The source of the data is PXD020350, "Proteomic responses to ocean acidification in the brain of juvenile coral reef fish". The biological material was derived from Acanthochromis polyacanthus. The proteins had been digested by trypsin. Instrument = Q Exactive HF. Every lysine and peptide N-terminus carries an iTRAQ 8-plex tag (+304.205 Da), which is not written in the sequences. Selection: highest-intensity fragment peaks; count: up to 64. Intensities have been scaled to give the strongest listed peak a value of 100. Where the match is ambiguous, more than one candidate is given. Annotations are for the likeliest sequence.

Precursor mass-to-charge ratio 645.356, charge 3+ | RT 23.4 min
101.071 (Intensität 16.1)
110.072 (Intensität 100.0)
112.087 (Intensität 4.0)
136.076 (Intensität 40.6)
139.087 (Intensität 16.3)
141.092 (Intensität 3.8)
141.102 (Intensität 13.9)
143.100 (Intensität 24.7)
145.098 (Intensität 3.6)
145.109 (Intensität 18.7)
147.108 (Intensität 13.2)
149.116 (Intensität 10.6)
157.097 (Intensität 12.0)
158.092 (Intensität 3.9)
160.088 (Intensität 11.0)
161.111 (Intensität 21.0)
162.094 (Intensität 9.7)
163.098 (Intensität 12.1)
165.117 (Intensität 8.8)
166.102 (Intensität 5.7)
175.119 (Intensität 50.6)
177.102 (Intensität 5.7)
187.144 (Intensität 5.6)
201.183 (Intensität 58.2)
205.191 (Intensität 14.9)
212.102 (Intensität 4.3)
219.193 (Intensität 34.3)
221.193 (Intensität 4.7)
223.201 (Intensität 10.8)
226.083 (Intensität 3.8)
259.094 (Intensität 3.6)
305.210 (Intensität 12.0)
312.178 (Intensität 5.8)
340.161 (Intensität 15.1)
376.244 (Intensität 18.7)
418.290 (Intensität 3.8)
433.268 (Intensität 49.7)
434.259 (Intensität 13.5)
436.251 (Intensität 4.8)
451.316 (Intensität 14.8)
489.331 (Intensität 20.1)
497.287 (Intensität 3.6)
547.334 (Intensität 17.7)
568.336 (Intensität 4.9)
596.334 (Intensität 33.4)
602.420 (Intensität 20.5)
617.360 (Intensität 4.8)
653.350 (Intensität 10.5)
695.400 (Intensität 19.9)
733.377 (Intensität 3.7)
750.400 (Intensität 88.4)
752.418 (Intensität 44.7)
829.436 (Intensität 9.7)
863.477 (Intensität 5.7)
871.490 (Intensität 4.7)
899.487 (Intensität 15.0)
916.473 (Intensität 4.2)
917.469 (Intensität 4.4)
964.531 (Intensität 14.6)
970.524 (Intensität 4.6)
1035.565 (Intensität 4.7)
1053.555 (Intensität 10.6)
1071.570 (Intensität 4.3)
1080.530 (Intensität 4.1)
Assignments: {"110.072": "imm(H)", "750.400": "y6", "175.119": "y1", "433.268": "b1", "752.418": "b4", "136.076": "imm(Y)", "596.334": "b2", "695.400": "b3", "101.071": "imm(Q)", "340.161": "internal PNQ", "899.487": "b5", "964.531": "y8", "157.097": "internal VG", "305.210": "tag ion", "1053.555": "b7-H2O", "653.350": "y5", "312.178": "y2", "863.477": "y7", "568.336": "a2", "871.490": "a5", "1035.565": "y9", "970.524": "b6", "1071.570": "b7", "212.102": "internal PN", "112.087": "imm(R-NH3)", "158.092": "y1-NH3", "733.377": "y6-NH3"}
Rank 1: QYVGFATLPNQVHR
Chance of being right: 0.99
Formula: C81[13C]7H136N25[15N]O23 | Calculated monoisotopic mass: 1933.0477 Da | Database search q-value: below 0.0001 | Precursor neutral mass: 1933.046 Da | Order not shown by the fragments: N10-V12